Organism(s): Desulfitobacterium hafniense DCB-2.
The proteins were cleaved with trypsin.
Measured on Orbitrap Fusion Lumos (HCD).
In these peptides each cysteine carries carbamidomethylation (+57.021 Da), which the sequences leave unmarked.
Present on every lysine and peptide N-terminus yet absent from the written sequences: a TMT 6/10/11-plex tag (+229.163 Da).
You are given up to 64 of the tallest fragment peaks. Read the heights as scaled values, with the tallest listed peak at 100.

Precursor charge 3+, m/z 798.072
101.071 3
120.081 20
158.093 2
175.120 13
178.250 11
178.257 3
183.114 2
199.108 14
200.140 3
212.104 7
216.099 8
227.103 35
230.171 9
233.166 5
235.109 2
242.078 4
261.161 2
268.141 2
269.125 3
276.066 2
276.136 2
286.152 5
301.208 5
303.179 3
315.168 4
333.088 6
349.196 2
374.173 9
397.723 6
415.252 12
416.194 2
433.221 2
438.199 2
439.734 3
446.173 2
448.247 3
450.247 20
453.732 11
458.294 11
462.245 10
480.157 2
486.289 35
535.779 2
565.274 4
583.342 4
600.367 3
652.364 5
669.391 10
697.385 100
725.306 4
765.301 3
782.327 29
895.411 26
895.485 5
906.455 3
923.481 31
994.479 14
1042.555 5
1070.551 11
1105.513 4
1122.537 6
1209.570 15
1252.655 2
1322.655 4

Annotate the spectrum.
  175.120 y1
  303.179 y2
  450.247 y3
  565.274 y4
  725.306 y5
  782.327 y6
  895.411 y7
  994.479 y8
  1122.537 y9
  1209.570 y10
  1322.655 y11
  301.208 b1
  415.252 b2
  486.289 b3
  583.342 b4
  697.385 b5
  923.481 b7
  1070.551 b8
  158.093 y1-NH3
  286.152 y2-NH3
  433.221 y3-NH3
  765.301 y6-NH3
  1105.513 y9-NH3
  906.455 b7-NH3
  1252.655 b10-H2O
  458.294 a3
  669.391 a5
  895.485 a7
  1042.555 a8
  199.108 int. PE-CO
  212.104 int. PN
  216.099 int. SQ
  227.103 int. PE
  233.166 int. FL-CO
  261.161 int. FL
  276.066 int. CD
  276.136 int. FQ
  315.168 int. SQV
  333.088 int. GCD
  374.173 int. PEF
  438.199 int. PNPE
  446.173 int. LGCD
  480.157 int. GCDF
  101.071 Q immonium
  120.081 F immonium
  230.171 tag ion

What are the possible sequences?
ANAPNPEFLSQVLGCDFQR - very high

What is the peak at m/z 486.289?
The ion b3 accounts for m/z 486.289: the first 3 residues (ANA), charge 1+.